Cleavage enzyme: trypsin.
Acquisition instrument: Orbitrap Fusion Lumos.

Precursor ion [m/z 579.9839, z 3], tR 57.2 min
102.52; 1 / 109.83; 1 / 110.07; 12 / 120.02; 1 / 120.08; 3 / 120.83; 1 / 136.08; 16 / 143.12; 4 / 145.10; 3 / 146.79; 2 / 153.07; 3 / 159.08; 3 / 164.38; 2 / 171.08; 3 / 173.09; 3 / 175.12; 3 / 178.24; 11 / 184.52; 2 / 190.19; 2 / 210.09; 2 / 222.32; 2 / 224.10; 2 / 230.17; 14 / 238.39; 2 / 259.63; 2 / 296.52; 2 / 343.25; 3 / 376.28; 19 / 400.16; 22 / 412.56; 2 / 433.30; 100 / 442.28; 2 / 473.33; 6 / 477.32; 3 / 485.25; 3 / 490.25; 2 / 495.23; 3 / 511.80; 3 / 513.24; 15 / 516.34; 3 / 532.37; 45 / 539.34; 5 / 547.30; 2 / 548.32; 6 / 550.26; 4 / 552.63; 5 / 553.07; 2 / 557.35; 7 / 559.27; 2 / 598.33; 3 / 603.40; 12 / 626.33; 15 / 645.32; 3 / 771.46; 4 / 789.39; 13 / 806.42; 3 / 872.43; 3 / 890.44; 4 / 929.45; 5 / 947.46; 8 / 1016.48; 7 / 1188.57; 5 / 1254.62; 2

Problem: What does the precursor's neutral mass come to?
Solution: It comes to 1736.930 Da, via (m/z − 1.00728) × 3.

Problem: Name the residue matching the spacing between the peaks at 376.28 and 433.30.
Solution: It works out to 57.02, which fits glycine (G) (residue mass 57.02).

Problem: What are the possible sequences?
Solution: FDHILYTGSTAVGK[TMT6plex]
Assignment confidence: almost certain, 99%

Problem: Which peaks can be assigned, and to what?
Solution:
ion	m/z
imm. H	110.07
imm. F	120.08
imm. Y	136.08
int(TA-CO)	145.10
int(TG)	159.08
int(TA)	173.09
intact tag	230.17
y1	376.28
b3	400.16
y2	433.30
a4	485.25
b4-H2O	495.23
b4	513.24
y3	532.37
b10-H2O²⁺	559.27
a5	598.33
y4	603.40
b5	626.33
b6	789.39
b7-H2O	872.43
b7	890.44
b8-H2O	929.45
b8	947.46
b9-H2O	1016.48
b11-H2O	1188.57